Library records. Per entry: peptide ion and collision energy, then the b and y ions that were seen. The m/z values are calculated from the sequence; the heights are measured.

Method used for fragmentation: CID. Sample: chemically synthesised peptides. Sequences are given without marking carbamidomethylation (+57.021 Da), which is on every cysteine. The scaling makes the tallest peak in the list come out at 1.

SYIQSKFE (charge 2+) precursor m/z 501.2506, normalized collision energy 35
148.060 : 0.060 [y1]; 251.103 : 0.560 [b2]; 255.632 : 0.020 [y4++]; 295.129 : 0.310 [y2]; 319.661 : 0.110 [y5++];
354.190 : 0.050 [b6++]; 364.187 : 0.370 [b3]; 376.203 : 0.800 [y6++]; 423.224 : 0.190 [y3]; 427.724 : 0.130 [b7++];
457.735 : 0.280 [y7++]; 492.245 : 0.460 [b4]; 510.256 : 0.400 [y4]; 579.277 : 0.160 [b5]; 638.314 : 0.970 [y5];
707.372 : 0.350 [b6]; 751.398 : 1.000 [y6]; 854.441 : 0.430 [b7]

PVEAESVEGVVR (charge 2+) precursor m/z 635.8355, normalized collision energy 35
197.128 : 0.170 [b2]; 274.187 : 0.140 [y2]; 326.171 : 0.260 [b3]; 329.698 : 0.030 [y6++]; 373.256 : 0.060 [y3];
397.208 : 0.250 [b4]; 430.277 : 0.430 [y4]; 437.735 : 0.060 [y8++]; 473.254 : 0.020 [y9++]; 526.251 : 0.390 [b5];
537.775 : 0.060 [y10++]; 559.320 : 0.550 [y5]; 587.309 : 0.050 [y11++]; 613.283 : 0.240 [b6]; 658.388 : 0.290 [y6];
712.351 : 0.070 [b7]; 745.420 : 0.760 [y7]; 841.394 : 0.150 [b8]; 874.463 : 0.510 [y8]; 898.415 : 0.050 [b9];
945.500 : 0.550 [y9]; 997.484 : 0.090 [b10]; 1074.543 : 1.000 [y10]; 1096.552 : 0.060 [b11]; 1173.611 : 0.070 [y11]

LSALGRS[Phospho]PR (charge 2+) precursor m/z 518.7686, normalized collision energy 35
175.119 : 0.080 [y1]; 272.160 : 1.000 [b3]; 383.192 : 0.050 [y6++]; 385.245 : 0.020 [b4]; 418.711 : 0.100 [y7++];
431.713 : 0.020 [b8++]; 439.170 : 0.040 [y3]; 442.266 : 0.020 [b5]; 462.227 : 0.140 [y8++]; 595.271 : 0.020 [y4];
598.367 : 0.020 [b6]; 652.293 : 0.090 [y5]; 765.365 : 0.400 [b7]; 836.414 : 0.020 [y7]; 862.418 : 0.010 [b8]

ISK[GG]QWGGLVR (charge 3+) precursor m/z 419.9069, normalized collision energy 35
175.119 : 0.030 [y1]; 194.139 : 0.010 [y3++]; 201.123 : 0.090 [b2]; 222.650 : 0.020 [y4++]; 251.161 : 0.030 [y5++];
274.187 : 0.110 [y2]; 286.164 : 0.080 [b4++]; 344.200 : 0.220 [y6++]; 379.203 : 0.350 [b5++]; 387.271 : 0.080 [y3];
407.714 : 0.190 [b6++]; 408.230 : 0.430 [y7++]; 436.225 : 0.040 [b7++]; 443.261 : 0.140 [b3]; 444.293 : 0.450 [y4];
492.767 : 0.080 [b8++]; 501.314 : 0.610 [y5]; 529.299 : 0.610 [y8++]; 542.301 : 0.070 [b9++]; 571.320 : 0.150 [b4];
572.815 : 1.000 [y9++]; 687.394 : 0.120 [y6]; 757.399 : 0.030 [b5]; 815.452 : 0.010 [y7]; 871.442 : 0.010 [b7]

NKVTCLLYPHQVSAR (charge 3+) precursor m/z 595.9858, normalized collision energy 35
243.145 : 0.020 [b2]; 246.156 : 0.020 [y2]; 333.188 : 0.040 [y3]; 342.214 : 0.140 [b3]; 349.191 : 0.230 [y6++];
358.692 : 0.020 [b6++]; 397.717 : 0.340 [y7++]; 415.234 : 0.060 [b7++]; 432.257 : 0.080 [y4]; 443.261 : 0.060 [b4];
479.249 : 0.140 [y8++]; 496.765 : 0.040 [b8++]; 535.791 : 0.050 [y9++]; 545.292 : 0.030 [b9++]; 560.315 : 0.230 [y5];
603.292 : 0.020 [b5]; 613.821 : 0.030 [b10++]; 672.348 : 0.170 [y11++]; 677.850 : 0.050 [b11++]; 697.374 : 0.070 [y6];
716.376 : 0.090 [b6]; 722.872 : 1.000 [y12++]; 727.385 : 0.030 [b12++]; 770.901 : 0.020 [b13++]; 772.406 : 0.120 [y13++];
794.427 : 0.480 [y7]; 806.419 : 0.020 [b14++]; 829.460 : 0.220 [b7]; 836.454 : 0.070 [y14++]; 957.490 : 0.120 [y8];
992.523 : 0.090 [b8]; 1070.574 : 0.030 [y9]; 1183.658 : 0.010 [y10]

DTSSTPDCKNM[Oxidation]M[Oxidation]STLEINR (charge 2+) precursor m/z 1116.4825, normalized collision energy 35
402.246 : 0.125 [y3]; 531.289 : 0.125 [y4]; 644.373 : 0.125 [y5]; 704.273 : 0.062 [b7]; 745.420 : 0.125 [y6];
764.849 : 0.375 [y12++]; 832.452 : 0.188 [y7]; 870.889 : 0.625 [y14++]; 964.929 : 0.062 [y16++]; 979.488 : 0.062 [y8];
1008.445 : 0.188 [y17++]; 1058.969 : 1.000 [y18++]; 1240.566 : 0.188 [y10]; 1528.692 : 0.312 [y12]; 1740.771 : 0.062 [y14]

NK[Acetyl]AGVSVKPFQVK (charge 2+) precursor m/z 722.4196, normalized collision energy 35
246.181 : 0.090 [y2]; 285.156 : 0.440 [b2]; 300.161 : 0.040 [b6++]; 356.193 : 0.290 [b3]; 373.732 : 0.100 [y6++];
374.240 : 0.060 [y3]; 413.214 : 0.160 [b4]; 413.743 : 0.020 [b8++]; 423.266 : 0.050 [y7++]; 462.269 : 0.010 [b9++];
466.782 : 0.050 [y8++]; 512.283 : 0.290 [b5]; 516.316 : 0.050 [y9++]; 521.308 : 0.080 [y4]; 535.803 : 0.050 [b10++];
544.827 : 0.090 [y10++]; 580.345 : 1.000 [y11++]; 599.315 : 0.080 [b6]; 618.361 : 0.880 [y5]; 649.367 : 0.270 [b12++];
665.398 : 0.310 [y12++]; 698.383 : 0.220 [b7]; 746.456 : 0.400 [y6]; 826.478 : 0.110 [b8]; 845.524 : 0.280 [y7];
923.531 : 0.130 [b9]; 932.556 : 0.980 [y8]; 1031.625 : 0.140 [y9]; 1070.599 : 0.130 [b10]; 1088.646 : 0.950 [y10];
1159.683 : 0.470 [y11]; 1198.658 : 0.190 [b11]; 1297.726 : 0.220 [b12]

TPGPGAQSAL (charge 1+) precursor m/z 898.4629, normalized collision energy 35
410.203 : 0.010 [b5]; 418.230 : 0.030 [y4]; 481.241 : 0.070 [b6]; 609.299 : 0.080 [b7]; 643.341 : 0.200 [y7];
696.331 : 0.050 [b8]; 700.362 : 1.000 [y8]; 767.368 : 0.190 [b9]; 797.415 : 0.130 [y9]

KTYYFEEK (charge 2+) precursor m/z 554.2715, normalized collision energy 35
230.150 : 0.030 [b2]; 276.155 : 0.250 [y2]; 276.637 : 0.020 [y4++]; 393.213 : 0.020 [b3]; 405.198 : 0.020 [y3];
439.700 : 0.010 [y6++]; 703.345 : 0.030 [b5]; 715.330 : 0.120 [y5]; 832.388 : 0.410 [b6]; 878.393 : 0.470 [y6];
961.430 : 0.200 [b7]; 979.441 : 1.000 [y7]

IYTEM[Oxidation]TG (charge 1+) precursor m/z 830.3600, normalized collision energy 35
277.155 : 0.060 [b2]; 324.122 : 0.343 [y3]; 378.202 : 0.284 [b3]; 453.165 : 0.119 [y4]; 507.245 : 0.134 [b4];
554.213 : 0.911 [y5]; 654.280 : 1.000 [b5]; 717.276 : 0.104 [y6]; 755.328 : 0.761 [b6]

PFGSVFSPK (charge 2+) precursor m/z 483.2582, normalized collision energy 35
244.166 : 0.050 [y2]; 245.128 : 0.160 [b2]; 302.150 : 0.040 [b3]; 331.198 : 0.050 [y3]; 361.198 : 0.010 [y7++];
389.182 : 0.040 [b4]; 434.732 : 0.030 [y8++]; 577.334 : 0.060 [y5]; 635.319 : 0.030 [b6]; 664.366 : 0.070 [y6];
721.388 : 1.000 [y7]; 722.351 : 0.270 [b7]; 868.456 : 0.300 [y8]

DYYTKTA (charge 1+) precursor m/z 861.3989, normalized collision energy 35
279.098 : 0.060 [b2]; 319.198 : 0.070 [y3]; 420.245 : 0.100 [y4]; 442.161 : 0.200 [b3]; 543.209 : 0.710 [b4];
583.309 : 0.110 [y5]; 671.304 : 0.270 [b5]; 746.372 : 0.340 [y6]; 772.351 : 1.000 [b6]

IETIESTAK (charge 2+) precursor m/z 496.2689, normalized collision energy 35
243.134 : 0.340 [b2]; 344.182 : 0.060 [b3]; 375.206 : 0.010 [y7++]; 406.230 : 0.040 [y4]; 439.727 : 0.040 [y8++];
457.266 : 0.020 [b4]; 535.272 : 0.110 [y5]; 586.308 : 0.020 [b5]; 648.356 : 0.100 [y6]; 749.404 : 1.000 [y7];
878.447 : 0.060 [y8]